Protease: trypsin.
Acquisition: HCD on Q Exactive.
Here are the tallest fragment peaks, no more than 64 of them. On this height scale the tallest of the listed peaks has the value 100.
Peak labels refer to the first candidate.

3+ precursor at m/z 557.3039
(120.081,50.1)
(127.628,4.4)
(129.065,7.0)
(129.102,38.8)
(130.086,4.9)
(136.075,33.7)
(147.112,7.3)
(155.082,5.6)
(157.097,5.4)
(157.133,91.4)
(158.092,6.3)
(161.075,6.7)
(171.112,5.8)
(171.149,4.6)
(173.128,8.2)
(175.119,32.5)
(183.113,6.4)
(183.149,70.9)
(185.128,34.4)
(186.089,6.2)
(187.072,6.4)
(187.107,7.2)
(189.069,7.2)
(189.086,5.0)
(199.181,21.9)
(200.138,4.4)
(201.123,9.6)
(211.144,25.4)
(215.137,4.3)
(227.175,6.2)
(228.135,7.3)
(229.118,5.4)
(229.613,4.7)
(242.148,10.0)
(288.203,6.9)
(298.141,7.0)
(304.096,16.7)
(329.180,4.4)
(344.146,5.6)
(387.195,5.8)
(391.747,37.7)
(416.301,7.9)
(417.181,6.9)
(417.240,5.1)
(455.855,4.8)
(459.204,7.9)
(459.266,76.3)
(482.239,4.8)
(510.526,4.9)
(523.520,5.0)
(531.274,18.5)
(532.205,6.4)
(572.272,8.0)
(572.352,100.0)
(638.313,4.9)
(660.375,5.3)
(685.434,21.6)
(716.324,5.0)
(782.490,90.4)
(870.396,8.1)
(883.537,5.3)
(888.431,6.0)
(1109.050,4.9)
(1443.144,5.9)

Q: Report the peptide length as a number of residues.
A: It has 16 residues.

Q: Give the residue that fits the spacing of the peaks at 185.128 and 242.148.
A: gap=57.020; residue=glycine (G); residue mass=57.021

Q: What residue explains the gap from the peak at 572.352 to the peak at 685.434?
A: The spacing of 113.082 matches leucine or isoleucine (L/I), whose residue mass is 113.084.

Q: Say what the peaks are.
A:
175.119,y1+ +R
288.203,y2+ +I
459.266,y4+ +GN
572.352,y5+ +L
685.434,y6+ +I
782.490,y7+ +P
391.747,y7++
883.537,y8+ +T
185.128,b2+ +AI
242.148,b3+ +G
716.324,b7+
158.092,y1-NH3+
870.396,b9-H2O+
157.133,a2+
161.075,internal-GM-CO
171.112,internal-IG
183.149,internal-PI-CO
187.072,internal-DA
189.069,internal-GM
199.181,internal-IL-CO
200.138,internal-NI-CO
201.123,internal-DL-CO
211.144,internal-PI
227.175,internal-IL
228.135,internal-NI
229.118,internal-DL
304.096,internal-GMD
344.146,internal-DLD
417.181,internal-IGMD

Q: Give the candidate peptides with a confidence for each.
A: AIGMDLDATPILGNIR - 99%

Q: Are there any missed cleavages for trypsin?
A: None present.